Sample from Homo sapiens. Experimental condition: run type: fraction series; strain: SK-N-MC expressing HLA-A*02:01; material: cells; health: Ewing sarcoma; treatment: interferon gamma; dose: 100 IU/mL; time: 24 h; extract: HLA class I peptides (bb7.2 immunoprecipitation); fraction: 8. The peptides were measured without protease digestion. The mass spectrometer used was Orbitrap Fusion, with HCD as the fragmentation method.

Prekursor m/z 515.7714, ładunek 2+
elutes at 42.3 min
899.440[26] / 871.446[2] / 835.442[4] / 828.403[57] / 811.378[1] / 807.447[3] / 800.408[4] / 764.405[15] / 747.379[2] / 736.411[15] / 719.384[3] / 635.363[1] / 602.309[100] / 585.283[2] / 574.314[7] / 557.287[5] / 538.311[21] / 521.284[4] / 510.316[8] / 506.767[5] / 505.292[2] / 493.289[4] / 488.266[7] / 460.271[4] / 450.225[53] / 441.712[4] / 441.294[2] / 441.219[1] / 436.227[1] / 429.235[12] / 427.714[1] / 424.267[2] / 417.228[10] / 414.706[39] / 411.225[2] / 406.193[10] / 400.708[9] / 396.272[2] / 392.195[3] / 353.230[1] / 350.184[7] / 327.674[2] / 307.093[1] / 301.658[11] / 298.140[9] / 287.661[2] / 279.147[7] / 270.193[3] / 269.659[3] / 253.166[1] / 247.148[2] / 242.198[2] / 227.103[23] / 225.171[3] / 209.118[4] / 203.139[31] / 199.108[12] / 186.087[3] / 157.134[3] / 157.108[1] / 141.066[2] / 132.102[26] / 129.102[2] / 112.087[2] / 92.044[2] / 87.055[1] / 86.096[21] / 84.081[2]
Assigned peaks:
- 132.10: y1
- 203.14: y2
- 429.24: y4
- 270.19: b2
- 417.23: b3
- 488.27: b4
- 602.31: b5
- 301.66: b5^2+
- 350.18: b6^2+
- 828.40: b7
- 414.71: b7^2+
- 899.44: b8
- 450.23: b8^2+
- 411.23: y4-H2O
- 253.17: b2-NH3
- 353.23: b3-CH4SO
- 424.27: b4-CH4SO
- 538.31: b5-CH4SO
- 585.28: b5-NH3
- 635.36: b6-CH4SO
- 764.41: b7-CH4SO
- 811.38: b7-NH3
- 406.19: b7-NH3^2+
- 835.44: b8-CH4SO
- 441.22: b8-H2O^2+
- 441.71: b8-NH3^2+
- 242.20: a2
- 460.27: a4
- 574.31: a5
- 800.41: a7
- 871.45: a8
- 506.77: parent-H2O^2+
- 186.09: AN internal
- 199.11: PE-CO internal
- 227.10: PE internal
- 298.14: PEA internal
- 86.10: Imm-L/I
- 87.06: Imm-N
- 112.09: Imm-R-NH3
Proposed peptides:
1) RLM[+15.9949]ANPEAL | near certain
Formula: C43H75N13O14S
Theoretical neutral mass: 1029.5277 Da
Mass error: +0.5 ppm
From protein: Guanylate-binding protein 1 (GBP1, P32455)
Location: 20-28
Species: Homo sapiens
Measured neutral mass: 1029.528 Da
Order not shown by the fragments: R1-L2